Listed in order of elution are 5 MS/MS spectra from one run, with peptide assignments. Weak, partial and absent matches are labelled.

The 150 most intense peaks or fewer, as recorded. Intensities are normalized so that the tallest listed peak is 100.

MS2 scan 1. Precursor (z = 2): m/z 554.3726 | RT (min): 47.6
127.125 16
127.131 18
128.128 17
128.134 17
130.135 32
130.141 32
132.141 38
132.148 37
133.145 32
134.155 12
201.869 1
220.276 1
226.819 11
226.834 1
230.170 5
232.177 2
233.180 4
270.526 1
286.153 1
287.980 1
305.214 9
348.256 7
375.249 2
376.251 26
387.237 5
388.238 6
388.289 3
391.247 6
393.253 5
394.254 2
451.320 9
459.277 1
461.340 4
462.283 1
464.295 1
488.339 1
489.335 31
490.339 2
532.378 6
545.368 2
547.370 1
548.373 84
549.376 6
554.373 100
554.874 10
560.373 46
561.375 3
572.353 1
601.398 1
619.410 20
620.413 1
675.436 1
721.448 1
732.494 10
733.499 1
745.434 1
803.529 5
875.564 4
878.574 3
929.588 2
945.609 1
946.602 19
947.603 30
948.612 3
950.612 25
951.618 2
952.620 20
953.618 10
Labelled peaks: no ion series assigned
Sequences that fit: no reliable match
Measured neutral mass: 1106.731 Da

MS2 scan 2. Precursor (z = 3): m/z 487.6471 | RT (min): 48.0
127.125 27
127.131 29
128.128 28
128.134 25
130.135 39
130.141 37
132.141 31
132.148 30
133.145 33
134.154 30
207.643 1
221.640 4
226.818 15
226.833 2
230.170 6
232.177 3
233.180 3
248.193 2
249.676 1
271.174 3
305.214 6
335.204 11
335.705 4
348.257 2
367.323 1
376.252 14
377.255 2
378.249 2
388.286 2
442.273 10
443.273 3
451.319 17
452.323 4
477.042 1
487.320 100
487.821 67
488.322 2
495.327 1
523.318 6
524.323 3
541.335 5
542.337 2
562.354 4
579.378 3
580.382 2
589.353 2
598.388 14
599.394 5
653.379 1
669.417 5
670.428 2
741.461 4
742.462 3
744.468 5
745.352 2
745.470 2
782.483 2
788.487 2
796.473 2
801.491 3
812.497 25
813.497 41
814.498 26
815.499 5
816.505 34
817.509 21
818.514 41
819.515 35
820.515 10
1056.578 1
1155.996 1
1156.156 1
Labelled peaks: no ion series assigned
Sequences that fit: unknown
Measured neutral mass: 1459.919 Da

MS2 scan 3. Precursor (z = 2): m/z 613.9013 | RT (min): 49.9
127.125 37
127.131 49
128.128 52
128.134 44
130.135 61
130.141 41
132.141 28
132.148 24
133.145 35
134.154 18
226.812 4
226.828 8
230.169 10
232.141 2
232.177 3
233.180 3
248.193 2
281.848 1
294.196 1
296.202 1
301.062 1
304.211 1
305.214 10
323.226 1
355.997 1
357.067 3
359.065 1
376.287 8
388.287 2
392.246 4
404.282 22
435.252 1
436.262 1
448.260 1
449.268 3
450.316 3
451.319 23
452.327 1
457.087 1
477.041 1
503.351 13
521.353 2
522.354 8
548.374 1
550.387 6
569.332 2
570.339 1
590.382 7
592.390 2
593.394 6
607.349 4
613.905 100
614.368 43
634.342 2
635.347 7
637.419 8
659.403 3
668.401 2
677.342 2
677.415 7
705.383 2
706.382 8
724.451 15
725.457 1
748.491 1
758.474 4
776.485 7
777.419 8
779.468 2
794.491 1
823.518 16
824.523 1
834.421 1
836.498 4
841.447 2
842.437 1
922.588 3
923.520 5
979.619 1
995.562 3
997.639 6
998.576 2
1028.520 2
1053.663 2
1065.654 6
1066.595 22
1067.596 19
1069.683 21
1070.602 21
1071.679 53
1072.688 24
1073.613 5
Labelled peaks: no ion series assigned
Sequences that fit: unassigned
Measured neutral mass: 1225.788 Da

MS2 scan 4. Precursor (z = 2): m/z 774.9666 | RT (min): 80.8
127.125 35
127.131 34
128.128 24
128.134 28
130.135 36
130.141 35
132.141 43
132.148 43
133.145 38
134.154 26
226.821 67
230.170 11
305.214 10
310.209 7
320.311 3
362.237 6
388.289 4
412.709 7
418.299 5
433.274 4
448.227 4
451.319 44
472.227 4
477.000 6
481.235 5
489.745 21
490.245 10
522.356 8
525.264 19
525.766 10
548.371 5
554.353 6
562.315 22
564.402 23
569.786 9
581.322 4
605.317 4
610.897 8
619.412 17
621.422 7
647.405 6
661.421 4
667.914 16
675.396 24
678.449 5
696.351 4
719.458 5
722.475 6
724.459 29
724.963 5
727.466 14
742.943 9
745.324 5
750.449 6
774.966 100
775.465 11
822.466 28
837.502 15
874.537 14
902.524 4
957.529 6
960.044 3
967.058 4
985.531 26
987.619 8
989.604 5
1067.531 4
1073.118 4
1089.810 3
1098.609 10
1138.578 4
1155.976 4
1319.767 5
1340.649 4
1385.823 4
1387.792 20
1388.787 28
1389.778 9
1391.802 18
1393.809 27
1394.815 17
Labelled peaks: 451.319 [y1], 564.402 [y2], 727.466 [y3], 874.537 [y4], 987.619 [y5], 362.237 [b1], 433.274 [b2], 562.315 [b3], 675.396 [b4], 822.466 [b5], 985.531 [b6], 1098.609 [b7], 647.405 [a4], 957.529 [a6], 774.966 [precursor++], 305.214 [cleaved tag], 127.125 [reporter], 127.131 [reporter], 128.128 [reporter], 128.134 [reporter], 130.135 [reporter], 130.141 [reporter], 132.141 [reporter], 132.148 [reporter], 133.145 [reporter], 134.154 [reporter], 775.465 [precursor++ isotope]
Sequences that fit:
* [TMTpro]-GAELFYLK[TMTpro] (probable)
Measured neutral mass: 1547.919 Da

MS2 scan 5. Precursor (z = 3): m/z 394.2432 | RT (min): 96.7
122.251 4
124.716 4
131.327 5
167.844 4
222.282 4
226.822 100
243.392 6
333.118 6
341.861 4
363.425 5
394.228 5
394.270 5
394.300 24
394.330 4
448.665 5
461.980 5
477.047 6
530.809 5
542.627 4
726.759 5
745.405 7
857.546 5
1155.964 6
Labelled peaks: no ion series assigned
Sequences that fit: no reliable match
Measured neutral mass: 1179.708 Da

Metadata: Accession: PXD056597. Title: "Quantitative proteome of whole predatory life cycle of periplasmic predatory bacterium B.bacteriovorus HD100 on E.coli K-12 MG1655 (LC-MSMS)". Sample: Bdellovibrio bacteriovorus HD100. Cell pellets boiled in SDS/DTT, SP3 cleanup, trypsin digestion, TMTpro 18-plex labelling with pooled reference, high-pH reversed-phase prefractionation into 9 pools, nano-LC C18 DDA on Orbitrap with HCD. The sample: strain: HD100 and K-12 MG1655; material: cell pellet; genotype: wild type; medium: Ca/HEPES buffer. enzyme=trypsin. Data were collected on Orbitrap Fusion Lumos.